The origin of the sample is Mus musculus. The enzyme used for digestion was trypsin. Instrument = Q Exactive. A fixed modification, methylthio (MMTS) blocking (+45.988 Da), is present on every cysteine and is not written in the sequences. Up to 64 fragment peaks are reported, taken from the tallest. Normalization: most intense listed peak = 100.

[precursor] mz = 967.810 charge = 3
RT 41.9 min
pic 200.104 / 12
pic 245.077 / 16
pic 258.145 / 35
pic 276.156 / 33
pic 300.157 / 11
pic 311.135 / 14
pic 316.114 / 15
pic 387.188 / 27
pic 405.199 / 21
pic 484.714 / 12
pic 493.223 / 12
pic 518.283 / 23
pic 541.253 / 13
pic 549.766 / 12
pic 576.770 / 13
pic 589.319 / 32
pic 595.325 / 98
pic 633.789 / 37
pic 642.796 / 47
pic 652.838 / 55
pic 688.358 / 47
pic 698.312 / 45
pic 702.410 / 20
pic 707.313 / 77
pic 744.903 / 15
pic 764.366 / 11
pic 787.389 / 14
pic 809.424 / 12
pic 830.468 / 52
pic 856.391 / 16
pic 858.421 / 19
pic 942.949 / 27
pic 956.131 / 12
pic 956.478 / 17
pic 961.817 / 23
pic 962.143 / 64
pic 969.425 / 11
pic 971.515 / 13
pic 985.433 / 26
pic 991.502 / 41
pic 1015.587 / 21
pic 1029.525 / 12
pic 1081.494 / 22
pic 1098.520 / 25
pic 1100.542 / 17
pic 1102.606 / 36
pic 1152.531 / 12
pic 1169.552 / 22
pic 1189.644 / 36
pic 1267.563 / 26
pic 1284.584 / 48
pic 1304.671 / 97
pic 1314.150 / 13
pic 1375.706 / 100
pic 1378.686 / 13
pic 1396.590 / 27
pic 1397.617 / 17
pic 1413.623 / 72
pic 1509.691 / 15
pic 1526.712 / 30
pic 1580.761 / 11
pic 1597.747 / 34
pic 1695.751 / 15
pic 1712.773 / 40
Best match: QAQQERDELADEIAN[Deamidated]SSGKGALALEEK
Posterior probability: 99%
Modifications: deamidation on N15 | Molecular formula: C119H197N35O49 | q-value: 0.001 | Neutral mass: 2900.408 Da
Peak labels: 200.10 b2 | 245.08 int(DE) | 258.15 y2-H2O | 276.16 y2 | 300.16 int(LAD) | 311.14 b3-NH3 | 316.11 int(ADE) | 387.19 y3-H2O | 405.20 y3 | 493.22 b8++ | 518.28 y4 | 541.25 b9-NH3++ | 549.77 b9++ | 576.77 b10-NH3++ | 589.32 y5 | 595.33 y12++ | 633.79 b11-H2O++ | 642.80 b11++ | 652.84 y13++ | 688.36 y14++ | 698.31 b12-H2O++ | 702.41 y6 | 707.31 b12++ | 744.90 y15++ | 809.42 y16++ | 830.47 y8 | 856.39 b7 | 858.42 y17-NH3++ | 962.14 p-NH3+++ | 985.43 b8 | 1015.59 y10 | 1081.49 b9-NH3 | 1098.52 b9 | 1102.61 y11 | 1152.53 b10-NH3 | 1169.55 b10 | 1189.64 y12 | 1267.56 b11-NH3 | 1284.58 b11 | 1304.67 y13 | 1375.71 y14 | 1396.59 b12-NH3 | 1413.62 b12 | 1509.69 b13-NH3 | 1526.71 b13 | 1597.75 b14 | 1695.75 b15-NH3 | 1712.77 b15